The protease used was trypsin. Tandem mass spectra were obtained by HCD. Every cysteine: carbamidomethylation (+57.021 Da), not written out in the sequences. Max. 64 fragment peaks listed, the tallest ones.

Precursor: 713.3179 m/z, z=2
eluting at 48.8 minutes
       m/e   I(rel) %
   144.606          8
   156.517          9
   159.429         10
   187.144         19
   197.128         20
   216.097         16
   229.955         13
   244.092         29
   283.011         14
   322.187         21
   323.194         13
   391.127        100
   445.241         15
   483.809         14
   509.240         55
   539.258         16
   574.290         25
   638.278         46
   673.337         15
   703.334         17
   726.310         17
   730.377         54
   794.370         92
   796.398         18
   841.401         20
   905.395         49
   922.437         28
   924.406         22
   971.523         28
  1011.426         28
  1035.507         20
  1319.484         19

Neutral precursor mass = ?
The value is 1424.621 Da, the product of (m/z − 1.00728) and 2.

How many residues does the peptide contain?
A total of 13 residues.

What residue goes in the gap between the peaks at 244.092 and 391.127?
Gap of 147.035 observed, consistent with residue mass 147.035 for methionine (M) with oxidation.

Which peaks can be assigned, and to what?
216.097 a2 | 244.092 b2 | 391.127 b3 | 445.241 y5-CH4SO | 509.240 y5 | 638.278 y6 | 794.370 y8 | 905.395 y9-NH3 | 922.437 y9 | 1035.507 y10

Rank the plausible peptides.
NEM[Oxidation]LQGVEGGM[Oxidation]TK (99%)

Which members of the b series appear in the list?
b2 and b3.

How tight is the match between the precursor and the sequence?
With a calculated m/z of 713.3211, the error comes to -4.4 ppm.

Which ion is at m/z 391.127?
m/z 391.127 is due to b3, that is, the first 3 residues (NEM), charge 1+.